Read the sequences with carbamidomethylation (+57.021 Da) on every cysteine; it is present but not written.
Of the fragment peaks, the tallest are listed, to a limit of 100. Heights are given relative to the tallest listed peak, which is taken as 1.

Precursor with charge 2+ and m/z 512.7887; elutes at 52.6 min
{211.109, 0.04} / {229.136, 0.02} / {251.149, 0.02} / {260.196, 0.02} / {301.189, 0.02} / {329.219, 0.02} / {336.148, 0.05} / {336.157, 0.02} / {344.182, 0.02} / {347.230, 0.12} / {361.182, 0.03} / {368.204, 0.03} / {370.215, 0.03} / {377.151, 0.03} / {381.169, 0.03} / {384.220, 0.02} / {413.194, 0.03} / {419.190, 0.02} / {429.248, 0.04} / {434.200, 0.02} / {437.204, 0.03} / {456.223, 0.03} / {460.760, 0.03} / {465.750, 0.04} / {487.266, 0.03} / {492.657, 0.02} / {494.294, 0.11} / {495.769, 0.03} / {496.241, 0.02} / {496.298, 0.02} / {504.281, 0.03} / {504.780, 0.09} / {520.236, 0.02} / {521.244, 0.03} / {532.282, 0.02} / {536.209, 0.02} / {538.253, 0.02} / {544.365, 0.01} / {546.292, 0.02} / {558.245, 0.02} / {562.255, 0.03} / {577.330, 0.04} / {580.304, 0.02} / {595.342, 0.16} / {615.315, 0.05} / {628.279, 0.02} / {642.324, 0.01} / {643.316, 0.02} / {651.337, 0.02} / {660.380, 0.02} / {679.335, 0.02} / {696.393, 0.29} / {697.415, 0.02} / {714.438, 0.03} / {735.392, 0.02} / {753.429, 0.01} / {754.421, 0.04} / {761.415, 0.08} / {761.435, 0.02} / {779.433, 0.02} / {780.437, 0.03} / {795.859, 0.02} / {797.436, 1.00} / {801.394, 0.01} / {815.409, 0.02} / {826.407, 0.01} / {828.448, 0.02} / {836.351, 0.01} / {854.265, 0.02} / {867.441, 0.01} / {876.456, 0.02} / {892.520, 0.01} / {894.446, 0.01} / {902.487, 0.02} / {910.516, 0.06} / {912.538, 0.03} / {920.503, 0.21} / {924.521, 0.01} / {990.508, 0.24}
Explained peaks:
211.109  b_2-NH3
260.196  y_2
301.189  a_3
329.219  y_3-H2O
347.230  y_3
413.194  b_4-NH3
437.204  internal TTFS
494.294  y_4
577.330  y_5-H2O
595.342  y_5
696.393  y_6
779.433  y_7-H2O
797.436  y_7
892.520  y_8-H2O
910.516  y_8
Proposed peptide: NLTTTFSIK, very strong, 99%
Mods: none
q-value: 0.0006
Protein's organism: Flavobacterium johnsoniae
Cleavage: one end was not made by the enzyme

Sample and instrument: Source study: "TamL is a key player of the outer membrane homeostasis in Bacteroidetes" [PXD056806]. Species of origin: Flavobacterium johnsoniae. Sample conditions: medium: CYE medium. The digest was prepared with trypsin. Spectrometer: timsTOF Pro.